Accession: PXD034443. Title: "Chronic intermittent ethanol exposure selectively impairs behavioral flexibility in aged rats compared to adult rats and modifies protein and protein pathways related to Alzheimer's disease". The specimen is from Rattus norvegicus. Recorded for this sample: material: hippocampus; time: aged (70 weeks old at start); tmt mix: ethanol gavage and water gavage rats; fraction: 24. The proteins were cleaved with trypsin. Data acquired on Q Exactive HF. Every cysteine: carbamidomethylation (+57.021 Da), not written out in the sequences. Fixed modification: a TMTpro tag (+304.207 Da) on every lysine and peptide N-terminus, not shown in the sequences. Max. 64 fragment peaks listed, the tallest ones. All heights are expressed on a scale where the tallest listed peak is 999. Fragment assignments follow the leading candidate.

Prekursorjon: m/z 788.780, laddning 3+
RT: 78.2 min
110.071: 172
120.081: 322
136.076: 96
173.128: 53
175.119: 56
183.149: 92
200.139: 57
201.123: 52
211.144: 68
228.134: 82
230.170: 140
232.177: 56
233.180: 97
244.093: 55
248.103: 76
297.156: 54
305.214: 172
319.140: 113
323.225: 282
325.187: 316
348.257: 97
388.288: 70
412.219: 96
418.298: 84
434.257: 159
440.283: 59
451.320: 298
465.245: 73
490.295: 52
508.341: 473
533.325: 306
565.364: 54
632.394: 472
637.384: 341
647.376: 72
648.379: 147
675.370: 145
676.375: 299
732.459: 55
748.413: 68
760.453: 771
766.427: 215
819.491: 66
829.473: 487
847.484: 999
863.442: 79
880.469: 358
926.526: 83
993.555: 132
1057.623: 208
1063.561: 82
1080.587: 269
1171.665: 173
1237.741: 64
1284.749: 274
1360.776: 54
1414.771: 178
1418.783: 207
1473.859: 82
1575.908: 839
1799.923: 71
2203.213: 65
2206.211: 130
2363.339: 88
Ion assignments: {"451.320": "y1 +K", "508.341": "y2 +G", "637.384": "y3 +E", "766.427": "y4 +E", "880.469": "y5 +N", "993.555": "y6 +L", "1080.587": "y7 +S", "434.257": "b1 +E", "533.325": "b2 +V", "632.394": "b3 +V", "760.453": "b4 +Q", "847.484": "b5 +S", "1057.623": "b7 +PL", "1171.665": "b8 +N", "1284.749": "b9 +I", "748.413": "y4-H2O", "863.442": "y5-NH3", "1063.561": "y7-NH3", "829.473": "b5-H2O", "926.526": "b6-H2O", "732.459": "a4", "819.491": "a5", "173.128": "internal-IS-CO", "183.149": "internal-PL-CO", "200.139": "internal-VQ-CO", "201.123": "internal-IS", "211.144": "internal-PL", "228.134": "internal-VQ", "244.093": "internal-NE", "325.187": "internal-PLN", "412.219": "internal-VQSP", "305.214": "intact tag"}
Sequences that fit:
1) EVVQSPLNISLNEEGK, probability 0.99
PTMs: only the fixed ones | Formula: C91[13C]14H176N22[15N]4O34 | Bond coverage: 14 of 15 | Protein match: Nucleoprotein TPR (Tpr, F1MA98) | Protein positions: 1176-1191 | Taxon: Rattus norvegicus | Precursor neutral mass: 2363.318 Da | Order taken from the database: P6-L7